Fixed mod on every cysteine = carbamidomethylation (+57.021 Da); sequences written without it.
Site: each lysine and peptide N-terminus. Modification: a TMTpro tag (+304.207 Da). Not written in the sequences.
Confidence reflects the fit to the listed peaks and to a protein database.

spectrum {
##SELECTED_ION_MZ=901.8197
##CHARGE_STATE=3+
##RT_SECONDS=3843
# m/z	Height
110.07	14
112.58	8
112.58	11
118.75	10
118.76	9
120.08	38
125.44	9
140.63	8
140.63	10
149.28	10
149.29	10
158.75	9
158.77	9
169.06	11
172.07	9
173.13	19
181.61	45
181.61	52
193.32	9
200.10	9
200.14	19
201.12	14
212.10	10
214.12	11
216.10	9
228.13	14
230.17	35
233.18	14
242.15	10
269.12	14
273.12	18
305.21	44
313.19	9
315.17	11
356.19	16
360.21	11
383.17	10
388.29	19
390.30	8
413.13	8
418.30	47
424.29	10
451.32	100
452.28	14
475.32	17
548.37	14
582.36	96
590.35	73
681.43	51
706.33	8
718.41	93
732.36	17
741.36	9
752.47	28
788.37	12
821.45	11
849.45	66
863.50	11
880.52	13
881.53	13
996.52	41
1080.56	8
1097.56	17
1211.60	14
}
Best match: LGDQMFTNGQTVNLQAVMK
Conf.: 0.99
Formula: C105[13C]14H197N27[15N]4O35S2; Calculated mass: 2702.4381 Da; Precursor error: -0.3 ppm; Explained intensity: 68%; Protein: DNA-directed RNA polymerase I subunit RPA1 (POLR1A, O95602); Measured neutral mass: 2702.437 Da; Order not shown by the fragments: G9-L14
Labelled peaks:
451.32,y1
582.36,y2
718.41,b4
590.35,b3
849.45,b5
681.43,y3
418.30,b1
305.21,tag ion
996.52,b6
120.08,Imm-F
752.47,y4
200.14,internal NL-CO
173.13,internal TV-CO
273.12,internal TNG
1097.56,b7
475.32,b2
356.19,internal NLQ
1211.60,b8
201.12,internal TV
228.13,internal NL
881.53,y5 13C
880.52,y5
863.50,y5-NH3
214.12,internal VN
315.17,internal TVN
821.45,a5
242.15,internal LQ
216.10,internal TN
200.10,internal QA
313.19,internal LQA
172.07,internal NG
390.30,a1

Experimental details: Sample organism: Homo sapiens. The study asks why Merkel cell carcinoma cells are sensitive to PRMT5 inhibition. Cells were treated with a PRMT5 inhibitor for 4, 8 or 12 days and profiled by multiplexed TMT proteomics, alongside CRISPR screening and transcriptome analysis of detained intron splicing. Urea lysis, reduction and alkylation, chloroform-methanol precipitation, LysC/trypsin digestion, TMT labelling, basic pH reversed-phase fractionation (96 concatenated to 24, 12 analysed), LC-MS/MS on Orbitrap Eclipse. Sample details: material: Merkel cell carcinoma cells. The protease here was trypsin. The instrument in this experiment was Orbitrap Eclipse; ions were fragmented by HCD.